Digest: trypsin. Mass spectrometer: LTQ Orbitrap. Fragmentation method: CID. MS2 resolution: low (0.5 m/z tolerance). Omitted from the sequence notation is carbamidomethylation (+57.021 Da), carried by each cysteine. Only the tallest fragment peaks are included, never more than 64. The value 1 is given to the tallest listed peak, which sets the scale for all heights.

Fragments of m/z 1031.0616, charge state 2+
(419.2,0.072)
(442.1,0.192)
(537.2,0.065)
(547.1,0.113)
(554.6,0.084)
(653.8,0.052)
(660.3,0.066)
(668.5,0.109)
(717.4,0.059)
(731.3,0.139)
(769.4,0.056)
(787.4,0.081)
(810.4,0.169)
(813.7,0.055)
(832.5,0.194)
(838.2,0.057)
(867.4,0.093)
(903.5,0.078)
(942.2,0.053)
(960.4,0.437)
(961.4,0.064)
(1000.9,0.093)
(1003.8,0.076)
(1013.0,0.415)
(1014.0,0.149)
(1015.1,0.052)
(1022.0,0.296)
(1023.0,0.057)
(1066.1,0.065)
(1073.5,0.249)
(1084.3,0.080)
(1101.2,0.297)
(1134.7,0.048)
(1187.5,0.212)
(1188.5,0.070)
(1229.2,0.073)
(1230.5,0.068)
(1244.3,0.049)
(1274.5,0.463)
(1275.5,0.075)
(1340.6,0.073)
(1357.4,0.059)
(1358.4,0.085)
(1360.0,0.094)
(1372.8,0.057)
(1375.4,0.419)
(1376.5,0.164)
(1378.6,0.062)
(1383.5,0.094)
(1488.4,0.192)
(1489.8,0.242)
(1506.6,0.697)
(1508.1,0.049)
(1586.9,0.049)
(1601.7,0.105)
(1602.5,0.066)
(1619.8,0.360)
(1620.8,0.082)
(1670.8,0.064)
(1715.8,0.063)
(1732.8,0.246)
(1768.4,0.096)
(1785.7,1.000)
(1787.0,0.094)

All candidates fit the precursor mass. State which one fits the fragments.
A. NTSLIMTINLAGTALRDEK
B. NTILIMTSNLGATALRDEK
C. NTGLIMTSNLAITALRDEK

Pick B, NTILIMTSNLGATALRDEK. Matched b and y ions per candidate: 12 for A, 22 for B and 8 for C.

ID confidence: firm
Assigned peaks:
- 442.1: b4
- 547.1: y4
- 660.3: y5
- 731.3: y6
- 769.4: b7-H2O
- 787.4: b7
- 810.4: y15²⁺
- 832.5: y7
- 867.4: y16²⁺
- 903.5: y8
- 960.4: y9
- 961.4: y9 M+1
- 1022.0: prec-H2O²⁺
- 1073.5: y10
- 1084.3: b10-NH3
- 1187.5: y11
- 1188.5: y11 M+1
- 1274.5: y12
- 1275.5: y12 M+1
- 1375.4: y13
- 1376.5: y13 M+1
- 1506.6: y14
- 1601.7: y15-H2O
- 1619.8: y15
- 1620.8: y15 M+1
- 1670.8: b16
- 1715.8: y16-NH3
- 1732.8: y16
- 1785.7: b17